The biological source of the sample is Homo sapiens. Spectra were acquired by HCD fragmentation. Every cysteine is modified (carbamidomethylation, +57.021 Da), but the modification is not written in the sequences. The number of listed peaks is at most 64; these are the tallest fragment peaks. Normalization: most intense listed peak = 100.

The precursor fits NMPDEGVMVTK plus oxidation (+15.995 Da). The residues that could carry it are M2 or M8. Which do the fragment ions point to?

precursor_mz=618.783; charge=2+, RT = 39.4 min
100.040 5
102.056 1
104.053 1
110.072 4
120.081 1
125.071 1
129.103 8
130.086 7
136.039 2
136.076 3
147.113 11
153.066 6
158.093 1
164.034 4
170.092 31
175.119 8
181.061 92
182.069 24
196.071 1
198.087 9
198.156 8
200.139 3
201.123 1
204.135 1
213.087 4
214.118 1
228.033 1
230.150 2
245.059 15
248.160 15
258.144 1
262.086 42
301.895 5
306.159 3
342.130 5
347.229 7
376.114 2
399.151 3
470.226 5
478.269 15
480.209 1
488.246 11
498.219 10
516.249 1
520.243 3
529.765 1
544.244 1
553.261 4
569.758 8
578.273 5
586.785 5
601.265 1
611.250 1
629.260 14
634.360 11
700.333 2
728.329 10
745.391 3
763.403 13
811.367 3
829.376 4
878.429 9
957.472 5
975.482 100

The site turns out to be M2: NM[+15.9949]PDEGVMVTK. The ion evidence from b2 at 262.086, y4 at 478.269 and y9 at 975.482 matches a modified M2 and not a modification on M8.

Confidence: 0.99
Peak labels: {"975.482": "y9", "262.086": "b2", "478.269": "y4", "248.160": "y2", "245.059": "b2-NH3", "629.260": "internal-PDEGVM", "763.403": "y7", "147.113": "y1", "488.246": "y9²⁺", "634.360": "y6", "498.219": "internal-PDEGV", "878.429": "y8", "198.087": "b2-CH4SO", "129.103": "y1-H2O", "130.086": "y1-NH3", "347.229": "y3", "342.130": "internal-PDE", "586.785": "prec-CH4SO²⁺", "957.472": "y9-H2O", "213.087": "internal-PD", "745.391": "y7-H2O", "399.151": "internal-PDEG", "230.150": "y2-H2O", "201.123": "internal-VT", "104.053": "M immonium", "102.056": "E immonium"}